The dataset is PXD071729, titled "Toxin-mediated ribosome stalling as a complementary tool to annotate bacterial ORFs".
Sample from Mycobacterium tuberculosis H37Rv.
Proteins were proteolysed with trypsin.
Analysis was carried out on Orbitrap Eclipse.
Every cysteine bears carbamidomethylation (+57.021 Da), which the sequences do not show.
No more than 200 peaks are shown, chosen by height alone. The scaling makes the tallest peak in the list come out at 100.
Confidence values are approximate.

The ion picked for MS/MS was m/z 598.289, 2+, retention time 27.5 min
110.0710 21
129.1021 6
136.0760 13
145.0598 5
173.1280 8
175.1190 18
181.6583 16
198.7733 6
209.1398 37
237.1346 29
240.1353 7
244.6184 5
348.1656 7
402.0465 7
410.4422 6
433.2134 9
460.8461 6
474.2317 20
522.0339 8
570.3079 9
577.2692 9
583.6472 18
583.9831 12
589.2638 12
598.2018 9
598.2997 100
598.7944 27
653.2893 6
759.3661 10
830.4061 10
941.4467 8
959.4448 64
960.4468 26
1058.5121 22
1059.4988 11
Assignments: y(1) (175.1190) | y(4) (474.2317) | y(5) (589.2638) | y(7) (759.3661) | y(8) (830.4061) | y(9) (959.4448) | y(10) (1058.5121) | b(2) (237.1346) | b(3)-18 (348.1656) | a(2) (209.1398) | imm. H (110.0710) | y(9) iso1 (960.4468)
Top hit: HVEAAVDSPDR
Confidence in the match: 99%
Molecular formula: C49H78N16O19 | Theoretical neutral mass: 1194.5629 Da | Share of listed intensity explained: 47% | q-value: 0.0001 | Residues whose order the peaks leave open: A5-V6, S8-D10